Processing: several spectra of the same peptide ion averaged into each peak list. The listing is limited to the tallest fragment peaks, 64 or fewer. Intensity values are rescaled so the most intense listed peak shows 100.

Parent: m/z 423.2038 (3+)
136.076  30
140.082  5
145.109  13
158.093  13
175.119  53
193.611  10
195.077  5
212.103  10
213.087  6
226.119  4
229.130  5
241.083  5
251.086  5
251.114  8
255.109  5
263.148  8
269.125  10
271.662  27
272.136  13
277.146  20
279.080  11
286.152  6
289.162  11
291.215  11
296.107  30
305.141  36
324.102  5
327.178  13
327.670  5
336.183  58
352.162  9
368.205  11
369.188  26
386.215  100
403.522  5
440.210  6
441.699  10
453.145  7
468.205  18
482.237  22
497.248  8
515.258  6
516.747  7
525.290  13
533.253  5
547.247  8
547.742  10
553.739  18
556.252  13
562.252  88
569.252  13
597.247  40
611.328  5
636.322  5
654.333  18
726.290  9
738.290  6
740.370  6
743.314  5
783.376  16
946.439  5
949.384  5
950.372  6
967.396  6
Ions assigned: 175.119 [y1] | 289.162 [y2] | 386.215 [y3] | 193.611 [y3 2+] | 271.662 [y4 2+] | 336.183 [y5 2+] | 482.237 [y7 2+] | 305.141 [b1] | 468.205 [b2] | 597.247 [b3] | 726.290 [b4] | 441.699 [b5 2+] | 547.247 [b7 2+] | 158.093 [y1-NH3] | 272.136 [y2-NH3] | 368.205 [y3-H2O] | 369.188 [y3-NH3] | 525.290 [y4-NH3] | 263.148 [y4-NH3 2+] | 654.333 [y5-NH3] | 327.178 [y5-H2O 2+] | 327.670 [y5-NH3 2+] | 783.376 [y6-NH3] | 946.439 [y7-NH3] | 277.146 [a1] | 440.210 [a2] | 569.252 [a3] | 212.103 [internal-PN] | 286.152 [internal-ER] | 497.248 [internal-ERPN] | 136.076 [immonium Y] | 145.109 [whole tag] | 547.742 [b7 2+ 13C]
ID: (+144.10)-C(+57.02)YEERPNR, near certain
Modified residues: an iTRAQ 4-plex tag on the N-terminus and carbamidomethylation on C1 | Molecular formula: C49[13C]3H82N17[15N]O17S | Order not shown by the fragments: none

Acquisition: Sample origin: Plasmodium falciparum. Note that fragmentation was by HCD.